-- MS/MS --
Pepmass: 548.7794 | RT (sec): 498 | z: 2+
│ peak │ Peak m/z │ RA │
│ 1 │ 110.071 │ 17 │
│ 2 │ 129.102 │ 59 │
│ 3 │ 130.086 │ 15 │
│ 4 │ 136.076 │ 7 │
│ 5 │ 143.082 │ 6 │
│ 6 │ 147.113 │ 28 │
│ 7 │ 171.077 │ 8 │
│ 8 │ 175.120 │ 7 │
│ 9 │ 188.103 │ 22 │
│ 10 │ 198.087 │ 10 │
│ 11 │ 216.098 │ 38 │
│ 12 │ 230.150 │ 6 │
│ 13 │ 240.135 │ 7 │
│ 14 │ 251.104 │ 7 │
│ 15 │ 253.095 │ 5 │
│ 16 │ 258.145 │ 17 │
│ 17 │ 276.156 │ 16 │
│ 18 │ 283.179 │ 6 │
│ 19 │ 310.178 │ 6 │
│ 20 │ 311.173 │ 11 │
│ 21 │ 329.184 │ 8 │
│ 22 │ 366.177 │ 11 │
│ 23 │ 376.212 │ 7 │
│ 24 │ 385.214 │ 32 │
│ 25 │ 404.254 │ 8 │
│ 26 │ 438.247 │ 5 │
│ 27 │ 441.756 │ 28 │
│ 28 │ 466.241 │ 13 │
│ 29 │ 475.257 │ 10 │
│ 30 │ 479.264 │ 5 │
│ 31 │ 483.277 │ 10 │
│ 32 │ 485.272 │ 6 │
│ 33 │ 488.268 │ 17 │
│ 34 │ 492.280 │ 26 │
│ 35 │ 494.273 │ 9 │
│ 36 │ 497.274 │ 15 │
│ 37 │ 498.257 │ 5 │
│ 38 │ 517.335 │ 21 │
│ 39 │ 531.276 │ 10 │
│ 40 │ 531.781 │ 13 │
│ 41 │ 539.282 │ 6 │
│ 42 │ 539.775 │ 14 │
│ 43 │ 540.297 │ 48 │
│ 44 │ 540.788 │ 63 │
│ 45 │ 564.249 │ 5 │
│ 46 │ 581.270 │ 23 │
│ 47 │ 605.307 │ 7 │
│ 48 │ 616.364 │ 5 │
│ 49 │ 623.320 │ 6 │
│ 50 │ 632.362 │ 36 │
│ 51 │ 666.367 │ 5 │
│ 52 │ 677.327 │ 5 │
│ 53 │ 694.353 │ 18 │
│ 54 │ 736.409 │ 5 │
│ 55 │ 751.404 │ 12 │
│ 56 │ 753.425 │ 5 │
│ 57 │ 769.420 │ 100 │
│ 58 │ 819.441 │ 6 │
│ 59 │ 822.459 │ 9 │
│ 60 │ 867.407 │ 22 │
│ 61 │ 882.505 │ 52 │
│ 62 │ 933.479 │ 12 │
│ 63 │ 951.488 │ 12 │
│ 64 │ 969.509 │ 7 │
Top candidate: TKAEVEEYK (fairly confident)
Modifications: none | Mass error: -0.5 ppm | Protein match: Pyruvate dehydrogenase E1 component subunit alpha (pdhA, F0REB7) | Residues: 255-263 | Protein's organism: Cellulophaga lytica | Measured neutral mass: 1095.544 Da
Labelled peaks: [(129.102, "y1-H2O"), (130.086, "y1-NH3"), (136.076, "imm. Y"), (147.113, "y1"), (230.150, "b2"), (283.179, "b3-H2O"), (310.178, "y2"), (498.257, "y8^2"), (539.775, "p-H2O^2"), (867.407, "y7")]

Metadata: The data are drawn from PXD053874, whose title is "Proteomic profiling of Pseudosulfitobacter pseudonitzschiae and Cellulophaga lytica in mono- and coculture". Organisms in this study: Cellulophaga lytica and Pseudosulfitobacter pseudonitzschiae. The sample: material: cells from agar colonies; medium: RMAR agar (1.2% agar). The peptides result from digestion with trypsin. Fragmentation was carried out by HCD, with Orbitrap Exploris 480 as the instrument.